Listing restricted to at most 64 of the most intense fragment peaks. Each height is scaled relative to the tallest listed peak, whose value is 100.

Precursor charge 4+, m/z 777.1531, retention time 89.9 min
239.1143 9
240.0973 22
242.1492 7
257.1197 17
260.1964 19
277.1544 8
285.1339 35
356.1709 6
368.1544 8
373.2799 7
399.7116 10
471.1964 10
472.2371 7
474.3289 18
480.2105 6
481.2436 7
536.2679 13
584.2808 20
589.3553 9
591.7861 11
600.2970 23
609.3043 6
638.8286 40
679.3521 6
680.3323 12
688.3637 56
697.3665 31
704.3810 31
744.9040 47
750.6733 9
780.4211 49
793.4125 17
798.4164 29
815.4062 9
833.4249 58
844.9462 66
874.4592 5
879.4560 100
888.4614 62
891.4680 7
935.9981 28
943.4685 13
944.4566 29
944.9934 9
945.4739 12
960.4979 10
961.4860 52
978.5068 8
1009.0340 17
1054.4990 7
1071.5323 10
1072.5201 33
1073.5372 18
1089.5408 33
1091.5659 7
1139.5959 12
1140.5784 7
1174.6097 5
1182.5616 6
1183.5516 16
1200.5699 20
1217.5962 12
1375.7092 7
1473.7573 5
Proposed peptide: HFADLLTPMLHVIAESIQQQEDDTLLK, 99%
Formula: C138H221N35O44S
Monoisotopic mass: 3104.5852 Da
Bonds covered: 22 of 26
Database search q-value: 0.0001
Protein match: Uncharacterized protein (PSYICH_LOCUS3710, A0A9P0CPN2)
Observed mass: 3104.583 Da
Residues whose order the peaks leave open: H1-F2, P8-L10, L26-K27
Interpreted peaks:
mz,ion
879.46,b16-H2O^2+
844.95,b15^2+
888.46,b16^2+
833.42,y7
688.36,b12^2+
961.49,y8
780.42,b14^2+
744.90,b13^2+
638.83,b11^2+
285.13,b2
1089.54,y9
1072.52,y9-NH3
697.37,b6
704.38,y6
944.46,y8-NH3
798.42,b7
936.00,b17-H2O^2+
600.30,y10-H2O^2+
1200.57,y10-NH3
584.28,b5
260.20,y2
474.33,y4
1009.03,b18^2+
536.27,y9-H2O^2+
943.47,y8-H2O
1139.60,b10
1217.60,y10
471.20,b4
1071.53,y9-H2O
399.71,b7^2+
589.36,y5
815.41,y7-H2O
944.99,b17^2+
1375.71,b12
472.24,y8-H2O^2+
373.28,y3
481.24,y8^2+
242.15,int IQ
609.30,y10^2+
356.17,b3
679.35,b6-H2O

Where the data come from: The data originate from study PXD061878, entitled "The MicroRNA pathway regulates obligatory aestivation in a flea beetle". Material from Psylliodes chrysocephalus was analysed. Sample details: material: whole body, adult females (pool of 4). Protease: trypsin. Fragmentation: HCD; instrument: Q Exactive.